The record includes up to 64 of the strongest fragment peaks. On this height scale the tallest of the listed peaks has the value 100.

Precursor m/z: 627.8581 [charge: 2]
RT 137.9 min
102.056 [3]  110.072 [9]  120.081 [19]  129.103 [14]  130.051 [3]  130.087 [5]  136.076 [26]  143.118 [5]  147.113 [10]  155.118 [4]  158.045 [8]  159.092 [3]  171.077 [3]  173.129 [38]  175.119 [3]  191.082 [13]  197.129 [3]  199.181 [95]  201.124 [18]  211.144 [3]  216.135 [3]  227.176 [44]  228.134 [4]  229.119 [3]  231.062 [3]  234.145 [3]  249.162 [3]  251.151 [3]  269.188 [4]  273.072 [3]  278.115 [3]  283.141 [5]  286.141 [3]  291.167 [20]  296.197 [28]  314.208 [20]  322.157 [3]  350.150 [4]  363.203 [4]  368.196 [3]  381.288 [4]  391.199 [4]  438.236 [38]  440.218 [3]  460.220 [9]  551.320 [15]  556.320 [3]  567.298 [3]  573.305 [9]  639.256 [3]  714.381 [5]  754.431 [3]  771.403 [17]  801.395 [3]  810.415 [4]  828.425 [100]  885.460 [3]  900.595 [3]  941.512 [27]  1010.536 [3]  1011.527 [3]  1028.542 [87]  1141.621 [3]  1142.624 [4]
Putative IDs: {"LLSIGGYLFGSK": 0.99}
Modified residues: none
Error: -0.3 ppm
Organism: Homo sapiens
Observed mass: 1253.702 Da
Stretches of unproven order: none
Assigned peaks:
120.081: imm. F
129.103: y1-H2O
130.087: y1-NH3
136.076: imm. Y
147.113: y1
173.129: int(LS-CO)
199.181: a2
201.124: int(LS)
216.135: y2-H2O
227.176: b2
228.134: int(IGG)
234.145: y2
278.115: int(GGY)
291.167: y3
296.197: b3-H2O
314.208: b3
391.199: int(IGGY)
438.236: y4
551.320: y5
714.381: y6
771.403: y7
810.415: y8-H2O
828.425: y8
941.512: y9
1010.536: y10-H2O
1028.542: y10
1141.621: y11
1142.624: y11 isotope

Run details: The sample originates from Homo sapiens. Sample details: material: stimulated saliva; extract: LysC and trypsin digest; method: nano-LC C18 reversed phase, Q Exactive HF, top12 DDA HCD. Peptides were fragmented with HCD.